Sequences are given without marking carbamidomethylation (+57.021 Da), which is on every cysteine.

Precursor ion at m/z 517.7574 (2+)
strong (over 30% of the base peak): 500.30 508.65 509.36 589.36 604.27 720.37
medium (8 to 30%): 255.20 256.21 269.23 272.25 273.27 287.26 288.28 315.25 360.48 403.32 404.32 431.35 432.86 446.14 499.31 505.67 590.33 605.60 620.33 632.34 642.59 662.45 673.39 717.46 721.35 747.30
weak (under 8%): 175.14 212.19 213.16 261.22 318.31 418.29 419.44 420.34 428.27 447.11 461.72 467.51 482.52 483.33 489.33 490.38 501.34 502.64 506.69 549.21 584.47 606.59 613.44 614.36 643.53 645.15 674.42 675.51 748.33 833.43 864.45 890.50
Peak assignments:
| m/z | ion |
|---|---|
| 175.14 | y1 |
| 287.26 | a4 |
| 288.28 | y2 |
| 315.25 | b4 |
| 403.32 | y3 |
| 418.29 | a5 |
| 428.27 | b5-H2O |
| 446.14 | b5 or y7^2 |
| 489.33 | y8^2 |
| 508.65 | precursor-H2O^2 |
| 589.36 | y4 |
| 590.33 | y4 M+1 |
| 632.34 | b6 |
| 720.37 | y5 |
| 721.35 | y5 M+1 |
| 747.30 | b7 |
| 748.33 | b7 M+1 |
| 833.43 | y6 |
| 890.50 | y7 |
Best match: GSGIMWDLR
Probability correct: 99%
Theoretical neutral mass: 1033.5015 Da; Explained intensity: 50%; Bond coverage: 8 of 8; Precursor neutral mass: 1033.500 Da

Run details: The sample was obtained from Magallana gigas. Sample conditions: material: gill mitochondria; extract: phosphoprotein-enriched mitochondrial proteins. The peptides come from proteins digested with trypsin. Fragment tolerance: 0.5 m/z.